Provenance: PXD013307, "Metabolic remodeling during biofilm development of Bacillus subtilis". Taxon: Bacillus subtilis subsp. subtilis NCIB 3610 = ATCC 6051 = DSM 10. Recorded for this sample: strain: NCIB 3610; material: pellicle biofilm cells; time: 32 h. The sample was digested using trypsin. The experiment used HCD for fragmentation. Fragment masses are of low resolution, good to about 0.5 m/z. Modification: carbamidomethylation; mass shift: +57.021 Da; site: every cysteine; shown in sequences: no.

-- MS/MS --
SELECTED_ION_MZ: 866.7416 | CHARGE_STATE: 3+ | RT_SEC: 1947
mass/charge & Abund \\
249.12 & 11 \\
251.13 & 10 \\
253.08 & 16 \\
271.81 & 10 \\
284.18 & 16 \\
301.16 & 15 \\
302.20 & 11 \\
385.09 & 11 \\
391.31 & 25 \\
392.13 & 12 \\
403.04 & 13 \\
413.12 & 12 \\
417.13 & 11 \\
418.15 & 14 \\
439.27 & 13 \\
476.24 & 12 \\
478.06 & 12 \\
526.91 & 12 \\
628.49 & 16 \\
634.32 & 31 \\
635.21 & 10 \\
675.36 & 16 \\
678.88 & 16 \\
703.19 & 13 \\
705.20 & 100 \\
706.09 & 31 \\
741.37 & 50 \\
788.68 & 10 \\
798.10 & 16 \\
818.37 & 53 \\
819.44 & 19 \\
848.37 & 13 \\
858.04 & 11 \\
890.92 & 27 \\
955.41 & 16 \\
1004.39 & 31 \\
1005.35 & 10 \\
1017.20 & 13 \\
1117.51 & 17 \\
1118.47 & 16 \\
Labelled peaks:
y4 476.24
y6 +SA 634.32
y7 +A 705.20
y8 +I 818.37
y9 +H 955.41
y12^2+ +GEN 628.49
y14^2+ +PE 741.37
y15^2+ +L 798.10
b4 403.04
b6 +YH 703.19
b9 +DAD 1004.39
b10 +L 1117.51
b4-H2O 385.09
b16^2+ or y17^2+ 890.92
y19^2+ or b19-H2O^2+ 1017.20
y6 M+1 635.21
y7 M+1 706.09
y8 M+1 819.44
b9 M+1 1005.35
Assignment: ISSDYHDADLPEGENHIASATSIR (very high, 99%)
PTMs: none
Elemental formula: C109H168N32O42
Theoretical neutral mass: 2597.1994 Da
Intensity explained: 64%
Bond coverage: 10 of 23
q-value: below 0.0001
Protein's organism: Bacillus subtilis